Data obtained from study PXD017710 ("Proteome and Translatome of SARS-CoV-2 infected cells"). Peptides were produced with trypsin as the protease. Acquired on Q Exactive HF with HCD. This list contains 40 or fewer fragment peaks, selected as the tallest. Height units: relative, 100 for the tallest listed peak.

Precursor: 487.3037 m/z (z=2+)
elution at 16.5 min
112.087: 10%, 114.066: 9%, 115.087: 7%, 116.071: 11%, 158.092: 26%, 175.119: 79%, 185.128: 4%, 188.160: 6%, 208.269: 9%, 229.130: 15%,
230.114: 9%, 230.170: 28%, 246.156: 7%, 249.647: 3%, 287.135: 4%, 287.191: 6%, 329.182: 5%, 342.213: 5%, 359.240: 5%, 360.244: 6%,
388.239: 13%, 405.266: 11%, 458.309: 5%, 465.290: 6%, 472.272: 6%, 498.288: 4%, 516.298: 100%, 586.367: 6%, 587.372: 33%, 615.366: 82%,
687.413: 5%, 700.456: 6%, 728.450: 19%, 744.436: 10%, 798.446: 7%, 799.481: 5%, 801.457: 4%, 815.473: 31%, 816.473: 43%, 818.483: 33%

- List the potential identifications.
  1. [TMT6plex]-GTQVIAR (secure)

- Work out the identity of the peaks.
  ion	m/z
b3	516.298
b4	615.366
y1	175.119
a4	587.372
cleaved tag	230.170
y1-NH3	158.092
b5	728.450
y2-NH3	229.130
b2	388.239
immonium R-NH3	112.087
int TQ	230.114
y2	246.156
b1	287.191
y5	586.367
a5	700.456
a2	360.244
y4	458.309
y3	359.240
int TQV	329.182
b6	799.481
y3-NH3	342.213
y6	687.413
b3-H2O	498.288
int IA	185.128

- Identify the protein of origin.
  Polypeptide N-acetylgalactosaminyltransferase 3 (GALNT3, Q14435), residues 428 to 434.

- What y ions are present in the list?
  y1, y2, y3, y4, y5 and y6.

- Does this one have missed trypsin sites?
  No.

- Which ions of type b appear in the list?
  b1, b2, b3, b4, b5 and b6.